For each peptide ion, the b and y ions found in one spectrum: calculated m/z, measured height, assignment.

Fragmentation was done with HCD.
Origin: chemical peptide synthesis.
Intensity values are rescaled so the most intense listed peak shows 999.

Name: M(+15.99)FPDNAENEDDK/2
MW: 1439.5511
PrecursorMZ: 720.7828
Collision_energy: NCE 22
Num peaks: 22
147.113 18 y(1)
262.140 45 y(2)
295.111 588 b(2)
377.167 32 y(3)
392.164 18 b(3)
506.209 11 y(4)
507.191 23 b(4)
573.731 492 y(10) 2+
620.252 42 y(5)
621.234 32 b(5)
647.265 21 y(11) 2+
692.271 31 b(6)
749.295 59 y(6)
820.332 46 y(7)
821.313 27 b(7)
934.375 43 y(8)
935.356 22 b(8)
1049.402 44 y(9)
1064.399 6 b(9)
1146.455 999 y(10)
1179.426 20 b(10)
1293.523 13 y(11)

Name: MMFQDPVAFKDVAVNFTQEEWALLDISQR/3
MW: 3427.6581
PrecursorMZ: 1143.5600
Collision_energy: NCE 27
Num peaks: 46
175.119 177 y(1)
263.088 332 b(2)
303.178 180 y(2)
390.210 771 y(3)
410.157 187 b(3)
503.294 522 y(4)
538.215 102 b(4)
551.306 18 y(9) 2+
618.321 999 y(5)
653.242 419 b(5)
655.799 24 b(11) 2+
705.333 34 b(12) 2+
731.405 931 y(6)
740.852 38 b(13) 2+
744.378 31 y(12) 2+
750.295 34 b(6)
790.386 65 b(14) 2+
844.489 859 y(7)
847.407 44 b(15) 2+
849.363 161 b(7)
915.526 906 y(8)
920.400 160 b(8)
920.942 100 b(16) 2+
971.466 53 b(17) 2+
1035.495 45 b(18) 2+
1067.469 137 b(9)
1100.016 69 b(19) 2+
1101.605 632 y(9)
1164.537 45 b(20) 2+
1181.605 35 y(20) 2+
1230.648 392 y(10)
1257.577 33 b(21) 2+
1290.658 46 y(22) 2+
1293.096 47 b(22) 2+
1310.591 38 b(11)
1349.638 36 b(23) 2+
1359.690 293 y(11)
1409.659 117 b(12)
1480.696 124 b(13)
1487.749 159 y(12)
1579.765 115 b(14)
1588.797 137 y(13)
1693.808 48 b(15)
1735.865 36 y(14)
1840.876 31 b(16)
1849.908 37 y(15)

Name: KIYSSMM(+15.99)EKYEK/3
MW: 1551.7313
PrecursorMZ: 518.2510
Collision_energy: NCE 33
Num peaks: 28
147.113 388 y(1)
242.186 123 b(2)
276.155 128 y(2)
284.160 17 y(4) 2+
348.682 9 y(5) 2+
405.250 47 b(3)
422.199 112 y(6) 2+
429.198 10 b(7) 2+
439.219 269 y(3)
487.720 109 y(7) 2+
492.282 32 b(4)
531.236 283 y(8) 2+
567.314 186 y(4)
574.752 482 y(9) 2+
579.314 168 b(5)
656.283 999 y(10) 2+
696.356 213 y(5)
703.820 66 b(11) 2+
710.354 99 b(6)
712.825 324 y(11) 2+
843.392 183 y(6)
857.390 16 b(7)
974.432 85 y(7)
986.432 49 b(8)
1061.464 150 y(8)
1114.527 11 b(9)
1148.496 250 y(9)
1311.560 37 y(10)

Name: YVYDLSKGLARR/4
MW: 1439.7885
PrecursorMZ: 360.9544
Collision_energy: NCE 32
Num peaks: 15
175.119 513 y(1)
263.139 42 b(2)
286.685 117 y(5) 2+
300.863 19 y(8) 3+
350.732 195 y(6) 2+
393.560 16 y(10) 3+
394.248 631 y(7) 2+
402.257 36 y(3)
450.791 999 y(8) 2+
508.304 922 y(9) 2+
515.341 27 y(4)
572.363 139 y(5)
589.836 432 y(10) 2+
700.458 24 y(6)
787.490 35 y(7)

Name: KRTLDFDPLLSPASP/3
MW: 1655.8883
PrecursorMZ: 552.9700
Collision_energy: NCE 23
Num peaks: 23
116.071 911 y(1)
203.103 385 y(2)
274.140 11 y(3)
307.685 6 b(5) 2+
371.193 47 y(4)
381.219 5 b(6) 2+
438.732 136 b(7) 2+
458.225 14 y(5)
487.259 19 b(8) 2+
543.801 88 b(9) 2+
600.343 155 b(10) 2+
614.362 19 b(5)
643.859 431 b(11) 2+
684.393 14 y(7)
692.385 60 b(12) 2+
727.904 722 b(13) 2+
761.430 11 b(6)
771.420 999 b(14) 2+
781.445 11 y(8)
876.457 111 b(7)
1086.594 15 b(9)
1199.678 32 b(10)
1286.710 31 b(11)

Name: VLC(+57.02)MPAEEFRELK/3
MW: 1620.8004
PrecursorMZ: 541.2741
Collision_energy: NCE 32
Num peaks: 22
147.113 88 y(1)
213.160 189 b(2)
260.197 95 y(2)
346.708 9 y(5) 2+
373.190 99 b(3)
389.239 8 y(3)
411.229 7 y(6) 2+
475.751 19 y(7) 2+
504.231 4 b(4)
511.269 40 y(8) 2+
545.341 21 y(4)
559.796 999 y(9) 2+
625.316 257 y(10) 2+
692.409 65 y(5)
705.331 316 y(11) 2+
738.355 5 b(12) 2+
761.873 86 y(12) 2+
821.452 73 y(6)
950.494 96 y(7)
1021.531 95 y(8)
1118.584 491 y(9)
1249.625 29 y(10)

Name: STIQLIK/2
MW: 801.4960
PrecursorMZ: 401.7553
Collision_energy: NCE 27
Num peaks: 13
147.113 254 y(1)
189.087 313 b(2)
260.197 160 y(2)
302.171 15 b(3)
307.715 86 y(5) 2+
358.239 44 y(6) 2+
373.281 198 y(3)
430.230 36 b(4)
501.340 407 y(4)
543.314 33 b(5)
614.424 999 y(5)
656.398 3 b(6)
715.471 135 y(6)

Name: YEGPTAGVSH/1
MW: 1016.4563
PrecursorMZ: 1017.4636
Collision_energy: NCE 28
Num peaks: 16
156.077 184 y(1)
243.109 382 y(2)
293.113 33 b(2)
342.177 149 y(3)
350.135 64 b(3)
399.199 808 y(4)
470.236 385 y(5)
548.235 41 b(5)
571.283 61 y(6)
619.272 170 b(6)
668.336 299 y(7)
676.294 193 b(7)
725.358 999 y(8)
775.362 462 b(8)
854.400 83 y(9)
862.394 290 b(9)

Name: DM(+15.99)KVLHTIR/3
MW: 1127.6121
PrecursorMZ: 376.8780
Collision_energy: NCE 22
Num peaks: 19
175.119 67 y(1)
195.129 12 y(3) 2+
263.070 107 b(2)
263.658 278 y(4) 2+
288.203 95 y(2)
320.200 128 y(5) 2+
369.735 266 y(6) 2+
370.692 159 b(6) 2+
389.251 744 y(3)
391.165 31 b(3)
421.215 23 b(7) 2+
433.782 999 y(7) 2+
477.758 8 b(8) 2+
490.233 77 b(4)
507.300 136 y(8) 2+
526.310 219 y(4)
603.317 47 b(5)
639.394 112 y(5)
738.462 51 y(6)

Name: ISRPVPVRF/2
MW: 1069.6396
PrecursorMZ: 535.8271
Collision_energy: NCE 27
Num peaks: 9
166.086 318 y(1)
201.123 117 b(2)
322.187 58 y(2)
357.224 514 b(3)
453.288 522 b(8) 2+
518.309 216 y(4)
553.346 237 b(5)
714.430 999 y(6)
749.467 174 b(7)

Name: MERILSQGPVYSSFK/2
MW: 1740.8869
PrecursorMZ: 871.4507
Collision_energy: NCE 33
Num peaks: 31
147.113 577 y(1)
261.090 62 b(2)
294.181 751 y(2)
381.213 536 y(3)
417.191 237 b(3)
458.239 132 b(8) 2+
468.245 720 y(4)
506.759 181 y(9) 2+
506.766 181 b(9) 2+
530.276 120 b(4)
556.300 214 b(10) 2+
631.309 682 y(5)
637.832 52 b(11) 2+
643.360 426 b(5)
730.377 253 y(6)
730.392 253 b(6)
741.409 200 y(13) 2+
827.430 166 y(7)
858.450 512 b(7)
884.451 295 y(8)
915.472 745 b(8)
1012.510 65 y(9)
1012.524 65 b(9)
1099.542 272 y(10)
1111.593 999 b(10)
1212.626 139 y(11)
1274.656 420 b(11)
1325.710 122 y(12)
1361.688 243 b(12)
1448.720 356 b(13)
1595.789 214 b(14)

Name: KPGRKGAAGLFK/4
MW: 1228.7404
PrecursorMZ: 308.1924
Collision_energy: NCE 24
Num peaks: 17
147.097 21 b(4) 3+
147.113 368 y(1)
147.594 47 y(2) 2+
204.136 98 y(3) 2+
226.155 13 b(2)
232.647 26 y(4) 2+
268.166 30 y(5) 2+
294.181 999 y(2)
361.886 26 b(11) 3+
367.889 885 y(11) 3+
383.738 22 b(8) 2+
407.265 133 y(3)
412.248 399 b(9) 2+
464.287 360 y(4)
468.791 82 b(10) 2+
502.804 98 y(10) 2+
535.324 45 y(5)